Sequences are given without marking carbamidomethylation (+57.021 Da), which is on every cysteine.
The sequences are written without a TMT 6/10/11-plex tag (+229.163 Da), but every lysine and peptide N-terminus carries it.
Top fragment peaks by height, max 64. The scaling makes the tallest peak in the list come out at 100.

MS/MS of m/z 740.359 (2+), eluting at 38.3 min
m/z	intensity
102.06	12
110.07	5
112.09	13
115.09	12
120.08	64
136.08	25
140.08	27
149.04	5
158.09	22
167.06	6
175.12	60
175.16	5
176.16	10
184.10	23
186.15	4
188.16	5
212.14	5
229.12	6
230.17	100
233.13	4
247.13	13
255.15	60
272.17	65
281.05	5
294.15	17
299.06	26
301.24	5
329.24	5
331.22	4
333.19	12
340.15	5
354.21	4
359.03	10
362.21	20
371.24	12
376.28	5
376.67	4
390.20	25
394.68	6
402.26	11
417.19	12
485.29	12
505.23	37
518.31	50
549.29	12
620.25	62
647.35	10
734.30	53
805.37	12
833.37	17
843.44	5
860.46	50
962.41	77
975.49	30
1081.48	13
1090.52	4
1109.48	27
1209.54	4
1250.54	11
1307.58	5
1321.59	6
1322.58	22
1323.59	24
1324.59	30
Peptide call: CDDNVEFVPR
Conf.: 0.99
Mods: only the fixed ones | Formula: C60[13C]4H99N16[15N]O21S | Monoisotopic mass: 1478.7027 Da | Backbone bonds with an ion: 9 of 9 | Neutral mass: 1478.703 Da | Stretches of unproven order: none
Annotation: immonium E 102.06 | immonium R-NH3 112.09 | immonium F 120.08 | y1-NH3 158.09 | y1 175.12 | internal-VE 229.12 | whole tag 230.17 | y2-NH3 255.15 | y2 272.17 | y3-NH3 354.21 | a1 362.21 | y3 371.24 | b1 390.20 | b2 505.23 | y4 518.31 | b3 620.25 | y5 647.35 | b4 734.30 | a5 805.37 | b5 833.37 | y7-NH3 843.44 | y7 860.46 | b6 962.41 | y8 975.49 | a7 1081.48 | y9 1090.52 | b7 1109.48

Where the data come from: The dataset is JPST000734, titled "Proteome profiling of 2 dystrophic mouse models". The sample was obtained from Mus musculus. Sample conditions: strain: C57BL/6 background; material: tibialis anterior muscle; health: mixed: healthy and Duchenne muscular dystrophy models; multiplexed genotypes: wild type, mdx, mdx52 (3 mice each); fraction: IEF fraction 13. Cleavage enzyme: trypsin. Peptides were fragmented with HCD and the spectra were recorded on Q Exactive.